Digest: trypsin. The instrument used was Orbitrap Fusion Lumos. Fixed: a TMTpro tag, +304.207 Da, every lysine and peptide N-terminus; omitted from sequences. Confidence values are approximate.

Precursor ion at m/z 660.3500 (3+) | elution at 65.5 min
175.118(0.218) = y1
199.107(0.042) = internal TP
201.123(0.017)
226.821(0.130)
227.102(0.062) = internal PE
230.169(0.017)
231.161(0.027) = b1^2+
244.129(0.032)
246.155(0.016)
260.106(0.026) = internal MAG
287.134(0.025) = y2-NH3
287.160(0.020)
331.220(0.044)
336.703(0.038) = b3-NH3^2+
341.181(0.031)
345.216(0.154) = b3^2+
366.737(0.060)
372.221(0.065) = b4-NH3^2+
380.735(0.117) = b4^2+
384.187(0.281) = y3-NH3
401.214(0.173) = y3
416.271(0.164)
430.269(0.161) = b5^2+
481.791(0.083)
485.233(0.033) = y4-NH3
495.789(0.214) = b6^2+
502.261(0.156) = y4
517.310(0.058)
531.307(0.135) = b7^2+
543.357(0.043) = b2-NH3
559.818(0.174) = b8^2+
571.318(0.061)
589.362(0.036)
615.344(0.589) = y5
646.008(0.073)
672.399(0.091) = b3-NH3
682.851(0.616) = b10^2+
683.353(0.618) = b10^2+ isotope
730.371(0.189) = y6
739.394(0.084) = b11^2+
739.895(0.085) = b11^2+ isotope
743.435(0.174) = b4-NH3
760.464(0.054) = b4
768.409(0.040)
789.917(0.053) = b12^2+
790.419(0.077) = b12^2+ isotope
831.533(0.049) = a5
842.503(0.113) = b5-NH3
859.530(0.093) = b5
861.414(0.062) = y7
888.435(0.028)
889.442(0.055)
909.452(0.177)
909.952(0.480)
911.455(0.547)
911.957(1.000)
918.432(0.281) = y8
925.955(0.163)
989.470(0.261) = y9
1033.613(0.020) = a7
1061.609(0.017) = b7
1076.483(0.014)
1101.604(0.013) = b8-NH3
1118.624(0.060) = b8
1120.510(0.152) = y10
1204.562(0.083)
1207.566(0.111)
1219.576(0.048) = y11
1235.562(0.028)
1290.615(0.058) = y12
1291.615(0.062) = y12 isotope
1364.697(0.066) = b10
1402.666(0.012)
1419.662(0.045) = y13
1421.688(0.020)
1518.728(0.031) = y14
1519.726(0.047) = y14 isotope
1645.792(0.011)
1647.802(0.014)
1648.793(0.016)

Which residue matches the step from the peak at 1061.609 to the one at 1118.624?
Gap: 57.015 | Match: glycine (G) | Residue mass: 57.021

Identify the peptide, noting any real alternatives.
RVEAVMAGMDITPER (0.99)

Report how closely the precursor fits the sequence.
The calculated m/z comes out at 660.3506, for an error of -1.0 ppm.